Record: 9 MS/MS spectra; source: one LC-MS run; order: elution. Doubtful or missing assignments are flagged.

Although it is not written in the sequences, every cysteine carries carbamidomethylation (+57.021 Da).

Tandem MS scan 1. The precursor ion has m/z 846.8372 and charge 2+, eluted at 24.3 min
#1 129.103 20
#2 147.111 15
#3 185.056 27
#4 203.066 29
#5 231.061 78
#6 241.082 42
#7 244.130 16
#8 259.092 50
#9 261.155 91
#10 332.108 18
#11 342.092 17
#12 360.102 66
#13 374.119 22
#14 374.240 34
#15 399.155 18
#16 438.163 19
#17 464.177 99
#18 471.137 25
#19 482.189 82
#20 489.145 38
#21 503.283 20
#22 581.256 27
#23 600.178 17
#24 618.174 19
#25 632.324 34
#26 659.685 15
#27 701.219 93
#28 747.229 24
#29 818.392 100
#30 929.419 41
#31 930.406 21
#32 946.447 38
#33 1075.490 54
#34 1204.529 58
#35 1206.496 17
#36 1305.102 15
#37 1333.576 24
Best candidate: DDEEEEQGEEEINK
Confidence: 99%
Molecular formula: C66H101N17O35; Monoisotopic mass: 1691.6646 Da; Precursor error: -2.8 ppm; Bonds covered: 11 of 13
Peak identities: y7 = 818.392, y2 = 261.155, b2 = 231.061, b3 = 360.102, y10 = 1204.529, y9 = 1075.490, int EE = 259.092, int EE-H2O = 241.082, y8-NH3 = 929.419, b4 = 489.145, y8 = 946.447, y5 = 632.324, y3 = 374.240, a2 = 203.066, b4-H2O = 471.137, y11 = 1333.576, b6 = 747.229, int DEE = 374.119, y4 = 503.283, y1-H2O = 129.103, a3 = 332.108, b3-H2O = 342.092, b5-H2O = 600.178, y2-NH3 = 244.130, y1 = 147.111

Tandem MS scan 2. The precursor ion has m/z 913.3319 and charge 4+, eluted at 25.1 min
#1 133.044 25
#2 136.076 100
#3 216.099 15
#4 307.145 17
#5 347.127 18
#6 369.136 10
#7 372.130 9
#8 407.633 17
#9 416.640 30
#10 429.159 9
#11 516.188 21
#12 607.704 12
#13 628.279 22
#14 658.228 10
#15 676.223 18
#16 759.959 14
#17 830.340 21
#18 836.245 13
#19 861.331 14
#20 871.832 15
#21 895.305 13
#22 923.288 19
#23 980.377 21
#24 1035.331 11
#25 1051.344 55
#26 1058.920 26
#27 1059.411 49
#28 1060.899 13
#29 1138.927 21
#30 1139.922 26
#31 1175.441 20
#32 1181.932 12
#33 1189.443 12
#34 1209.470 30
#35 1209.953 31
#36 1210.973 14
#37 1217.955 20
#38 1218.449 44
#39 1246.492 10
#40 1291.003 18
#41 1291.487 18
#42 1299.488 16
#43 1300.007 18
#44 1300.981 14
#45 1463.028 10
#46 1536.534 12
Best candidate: CPNGSCCSQYGTCGTTDAHCQAGCQSDYGTCK via the M+2 peak
Confidence: 95%
Molecular formula: C138H210N46O57S7; Monoisotopic mass: 3647.2993 Da; Bonds covered: 17 of 31
Peak identities: Imm-Y = 136.076, b9 = 1051.344, y22++ 13C = 1218.449, y22-NH3++ = 1209.470, y19++ = 1058.920, a1 = 133.044, y5 = 628.279, y20++ = 1138.927, b5 = 516.188, y7 = 830.340, y22++ = 1217.955, y10 = 1175.441, b8 = 923.288, b6 = 676.223, y23-NH3++ = 1291.003, y2 = 307.145, y23++ = 1299.488, int SQ = 216.099, y15++ = 871.832, b7 = 836.245, y21++ = 1189.443, y11 = 1246.492, int AHC = 369.136, b3 = 372.130, b4 = 429.159

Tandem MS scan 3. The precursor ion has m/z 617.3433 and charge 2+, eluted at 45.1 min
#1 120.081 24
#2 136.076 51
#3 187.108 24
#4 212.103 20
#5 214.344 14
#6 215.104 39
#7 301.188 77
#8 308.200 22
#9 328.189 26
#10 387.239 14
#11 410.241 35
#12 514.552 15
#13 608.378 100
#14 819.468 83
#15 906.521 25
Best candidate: VDLSPNPPLPGK
Confidence: 90%
Molecular formula: C56H92N14O17; Monoisotopic mass: 1232.6765 Da; Precursor error: -3.6 ppm; Bonds covered: 5 of 11
Peak identities: y6 = 608.378, y8 = 819.468, y3 = 301.188, b2 = 215.104, y8++ = 410.241, b3 = 328.189, a2 = 187.108, int PPL = 308.200, int PN = 212.103

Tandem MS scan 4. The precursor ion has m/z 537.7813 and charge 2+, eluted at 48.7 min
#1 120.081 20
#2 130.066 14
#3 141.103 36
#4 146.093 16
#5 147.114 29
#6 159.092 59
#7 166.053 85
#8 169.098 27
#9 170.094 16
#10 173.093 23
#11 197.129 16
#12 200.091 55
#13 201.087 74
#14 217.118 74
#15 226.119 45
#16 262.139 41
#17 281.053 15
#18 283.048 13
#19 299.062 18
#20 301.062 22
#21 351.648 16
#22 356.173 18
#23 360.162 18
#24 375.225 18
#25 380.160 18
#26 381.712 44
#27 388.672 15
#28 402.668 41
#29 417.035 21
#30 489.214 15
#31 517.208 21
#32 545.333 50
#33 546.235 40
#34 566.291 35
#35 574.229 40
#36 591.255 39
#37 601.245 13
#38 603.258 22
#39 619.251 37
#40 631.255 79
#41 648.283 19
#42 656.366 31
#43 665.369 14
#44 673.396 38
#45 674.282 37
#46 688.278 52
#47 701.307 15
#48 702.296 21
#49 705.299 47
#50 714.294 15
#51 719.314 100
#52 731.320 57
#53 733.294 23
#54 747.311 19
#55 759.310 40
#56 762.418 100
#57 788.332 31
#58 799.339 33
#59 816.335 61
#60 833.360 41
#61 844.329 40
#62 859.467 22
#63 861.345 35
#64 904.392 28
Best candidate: GGTWQGIIDK
Confidence: 90%
Molecular formula: C48H75N13O15; Monoisotopic mass: 1073.5506 Da; Precursor error: -2.3 ppm; Bonds covered: 6 of 9
Peak identities: Imm-W = 159.092, y5 = 545.333, y2 = 262.139, y6 = 673.396, y6-NH3 = 656.366, y1 = 147.114, y7 = 859.467, y3 = 375.225

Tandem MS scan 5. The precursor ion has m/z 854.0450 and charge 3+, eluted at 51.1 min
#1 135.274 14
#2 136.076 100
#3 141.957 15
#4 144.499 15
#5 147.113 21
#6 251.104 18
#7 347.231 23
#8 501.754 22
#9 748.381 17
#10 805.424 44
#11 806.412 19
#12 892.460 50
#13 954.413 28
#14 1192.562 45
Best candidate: VTDYSTGTEYSYGDQSGSWQSIK via the M+1 peak
Confidence: 90%
Molecular formula: C111H159N27O43; Monoisotopic mass: 2558.1085 Da; Bonds covered: 6 of 22
Peak identities: Imm-Y = 136.076, y8 = 892.460, y11 = 1192.562, y7 = 805.424, b9 = 954.413, y3 = 347.231, y9-H2O++ = 501.754, y1 = 147.113, int YS = 251.104

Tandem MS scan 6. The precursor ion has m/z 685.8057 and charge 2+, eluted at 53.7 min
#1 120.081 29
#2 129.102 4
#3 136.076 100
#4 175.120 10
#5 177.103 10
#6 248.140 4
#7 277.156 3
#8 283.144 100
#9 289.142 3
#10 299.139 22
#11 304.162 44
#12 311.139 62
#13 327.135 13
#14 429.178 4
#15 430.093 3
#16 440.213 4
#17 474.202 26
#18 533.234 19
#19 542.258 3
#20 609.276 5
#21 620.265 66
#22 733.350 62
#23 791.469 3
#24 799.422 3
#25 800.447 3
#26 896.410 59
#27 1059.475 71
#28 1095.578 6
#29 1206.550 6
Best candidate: YFYYLSGGDER via the M+1 peak
Confidence: 99%
Molecular formula: C64H84N14O20; Monoisotopic mass: 1368.5986 Da; Bonds covered: 8 of 10
Peak identities: Imm-Y = 136.076, a2 = 283.144, y9 = 1059.475, y6 = 620.265, b2 = 311.139, y7 = 733.350, y8 = 896.410, y2 = 304.162, Imm-F = 120.081, b3 = 474.202, int YY-CO = 299.139, y5 = 533.234, int YY = 327.135, y1 = 175.120, y10 = 1206.550, int YL = 277.156

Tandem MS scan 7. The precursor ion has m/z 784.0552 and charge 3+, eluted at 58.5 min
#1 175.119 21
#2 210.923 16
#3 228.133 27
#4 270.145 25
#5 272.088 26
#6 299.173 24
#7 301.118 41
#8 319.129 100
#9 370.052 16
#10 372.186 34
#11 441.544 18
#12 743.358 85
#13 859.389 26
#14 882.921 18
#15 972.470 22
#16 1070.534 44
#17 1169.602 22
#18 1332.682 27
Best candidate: STVQAVTDSGAYVVLDPHNYGR via the M+1 peak
Confidence: 60%
Not ruled out: anything else (40%)
Peak identities: y6 = 743.358, y9 = 1070.534, y6++ = 372.186, int VQ = 228.133, y11 = 1332.682, b3-H2O = 270.145, int VQA = 299.173, y10 = 1169.602, y1 = 175.119

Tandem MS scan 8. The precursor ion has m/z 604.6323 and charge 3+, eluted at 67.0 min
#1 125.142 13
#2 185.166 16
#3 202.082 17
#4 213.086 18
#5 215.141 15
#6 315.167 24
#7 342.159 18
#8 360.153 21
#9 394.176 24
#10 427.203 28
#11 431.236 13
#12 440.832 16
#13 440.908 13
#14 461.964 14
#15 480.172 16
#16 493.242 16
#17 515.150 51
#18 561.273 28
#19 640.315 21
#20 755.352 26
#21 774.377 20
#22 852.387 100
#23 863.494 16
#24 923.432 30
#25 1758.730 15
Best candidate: NSLVM(+15.99)VNIAPDFVSCK via the M+2 peak
Confidence: 90%
Not ruled out: NSLVM(+15.99)VN(+0.98)IAPDFVSCK via the M+1 peak (10%)
Deamidation and a 13C precursor both add about 1 Da.
Molecular formula: C78H128N20O25S2; Monoisotopic mass: 1808.8801 Da; Bonds covered: 10 of 15
Peak identities (best match): y7 = 852.387, y8 = 923.432, b5 = 561.273, y6 = 755.352, y3 = 394.176, b3 = 315.167, y5 = 640.315, b7 = 774.377, int PD = 213.086, b2 = 202.082, y4 = 493.242

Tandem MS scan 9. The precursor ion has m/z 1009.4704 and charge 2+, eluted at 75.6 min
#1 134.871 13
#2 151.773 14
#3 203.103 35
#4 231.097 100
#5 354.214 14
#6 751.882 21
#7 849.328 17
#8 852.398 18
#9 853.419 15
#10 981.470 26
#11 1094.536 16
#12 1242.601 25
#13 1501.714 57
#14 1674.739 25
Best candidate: TELGDPYFLEGLDEYQK via the M+1 peak
Confidence: 90%
Molecular formula: C92H133N19O32; Monoisotopic mass: 2015.9364 Da; Bonds covered: 4 of 16
Peak identities: b2 = 231.097, y12 = 1501.714, a2 = 203.103, y7 = 852.398, y9 = 1094.536

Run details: Species listed for the study: Lathyrus oleraceus and Aspergillus oryzae RIB40. The study asks how spore inoculum size affects solid-state fermentation of whole yellow pea by Aspergillus oryzae, grown for 7 days. Aqueous extracts of colonized peas from different inoculum sizes were compared by secretome proteomics, alongside enzyme assays, colonization, biomass loss and sporulation. Sample conditions: material: aqueous extract of colonized pea; time: 7 days; medium: whole yellow pea (solid-state fermentation). Cleaved with trypsin. MS instrument: Orbitrap Exploris 480.